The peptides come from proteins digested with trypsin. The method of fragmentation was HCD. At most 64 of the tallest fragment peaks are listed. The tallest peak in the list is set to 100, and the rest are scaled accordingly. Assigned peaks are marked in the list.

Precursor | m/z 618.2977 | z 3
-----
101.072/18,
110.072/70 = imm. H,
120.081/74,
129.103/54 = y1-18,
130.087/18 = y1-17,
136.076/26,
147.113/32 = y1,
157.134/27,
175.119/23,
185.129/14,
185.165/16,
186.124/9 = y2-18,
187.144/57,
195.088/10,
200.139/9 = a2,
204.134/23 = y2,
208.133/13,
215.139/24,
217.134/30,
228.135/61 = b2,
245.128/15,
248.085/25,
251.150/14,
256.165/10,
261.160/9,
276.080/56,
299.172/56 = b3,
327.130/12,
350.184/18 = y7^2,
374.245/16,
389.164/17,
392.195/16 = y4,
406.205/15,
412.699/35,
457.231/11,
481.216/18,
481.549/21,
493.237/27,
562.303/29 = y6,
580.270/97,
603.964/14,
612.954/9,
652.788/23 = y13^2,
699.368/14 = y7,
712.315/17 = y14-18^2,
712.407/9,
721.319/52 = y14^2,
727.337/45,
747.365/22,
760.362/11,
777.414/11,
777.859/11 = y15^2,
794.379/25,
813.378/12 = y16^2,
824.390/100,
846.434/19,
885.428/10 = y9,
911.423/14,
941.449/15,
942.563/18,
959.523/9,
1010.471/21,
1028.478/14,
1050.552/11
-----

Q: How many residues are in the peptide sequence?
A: It contains 18 residues.

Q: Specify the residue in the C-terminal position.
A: That is lysine (K).

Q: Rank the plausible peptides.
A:
1) (+43.01)-ALALHGTC(+57.02)TGEHGIGMGK	99%

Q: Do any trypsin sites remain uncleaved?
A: Count: 0.